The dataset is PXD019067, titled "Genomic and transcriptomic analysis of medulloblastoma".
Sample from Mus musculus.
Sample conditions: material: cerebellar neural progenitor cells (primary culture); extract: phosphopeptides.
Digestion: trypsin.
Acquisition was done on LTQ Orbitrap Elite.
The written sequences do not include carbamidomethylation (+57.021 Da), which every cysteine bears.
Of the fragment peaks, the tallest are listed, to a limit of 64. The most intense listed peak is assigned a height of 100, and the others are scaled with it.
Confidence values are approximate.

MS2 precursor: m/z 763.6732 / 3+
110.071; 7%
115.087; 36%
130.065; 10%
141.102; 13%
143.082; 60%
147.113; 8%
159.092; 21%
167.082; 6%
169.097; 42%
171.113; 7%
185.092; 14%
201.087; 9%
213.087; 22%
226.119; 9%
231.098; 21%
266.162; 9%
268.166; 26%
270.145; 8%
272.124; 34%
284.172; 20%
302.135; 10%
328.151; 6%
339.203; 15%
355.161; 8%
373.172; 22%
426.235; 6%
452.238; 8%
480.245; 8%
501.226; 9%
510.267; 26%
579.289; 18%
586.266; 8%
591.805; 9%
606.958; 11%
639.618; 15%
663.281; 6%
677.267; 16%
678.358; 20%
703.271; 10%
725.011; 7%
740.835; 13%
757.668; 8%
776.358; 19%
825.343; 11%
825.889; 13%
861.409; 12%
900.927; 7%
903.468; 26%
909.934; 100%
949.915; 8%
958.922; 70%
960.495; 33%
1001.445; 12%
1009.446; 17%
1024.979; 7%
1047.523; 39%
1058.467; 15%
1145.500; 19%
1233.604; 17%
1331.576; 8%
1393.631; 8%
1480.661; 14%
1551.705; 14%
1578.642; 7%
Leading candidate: AAETPAVASCWSGPQVS(ph)PEHK (high, 99%)
Modifications: phosphorylation on S17; Error: +2.0 ppm; Matched intensity: 91%; Backbone bonds with an ion: 13 of 20; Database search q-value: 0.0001; Protein: Serine/arginine repetitive matrix protein 2 (Srrm2, Q8BTI8); Taxon: Mus musculus; Precursor neutral mass: 2287.998 Da; Stretches of unproven order: P5-V7, S9-C10, P14-V16, P18-E19
Fragment assignments: 147.11 y1, 284.17 y2, 510.27 y4, 677.27 y5, 1001.45 y8, 501.23 y8^2, 1058.47 y9, 1145.50 y10, 1331.58 y11, 1578.64 y13, 825.34 y14^2, 958.92 y17^2, 1009.45 y18^2, 143.08 b2, 272.12 b3, 373.17 b4, 266.16 y2-H2O, 579.29 y5-H3PO4, 678.36 y6-H3PO4, 903.47 y8-H3PO4, 452.24 y8-H3PO4^2, 960.50 y9-H3PO4, 1047.52 y10-H3PO4, 1233.60 y11-H3PO4, 1393.63 y12-H3PO4, 1480.66 y13-H3PO4, 740.84 y13-H3PO4^2, 1551.71 y14-H3PO4, 776.36 y14-H3PO4^2, 825.89 y15-H3PO4^2, 861.41 y16-H3PO4^2, 909.93 y17-H3PO4^2, 949.92 y17-H2O^2, 1024.98 y19-H3PO4^2, 355.16 b4-H2O, 115.09 a2, 757.67 precursor-H2O^3, 141.10 internal PA-CO, 169.10 internal PA, 171.11 internal AV, 201.09 internal AE, 213.09 internal ET-H2O, 226.12 internal PQ, 231.10 internal ET, 268.17 internal PAV, 270.15 internal TPA, 302.14 internal AET, 328.15 internal ETP, 339.20 internal PAVA, 426.24 internal PAVAS, 586.27 internal PAVASC, 110.07 Imm-H, 159.09 Imm-W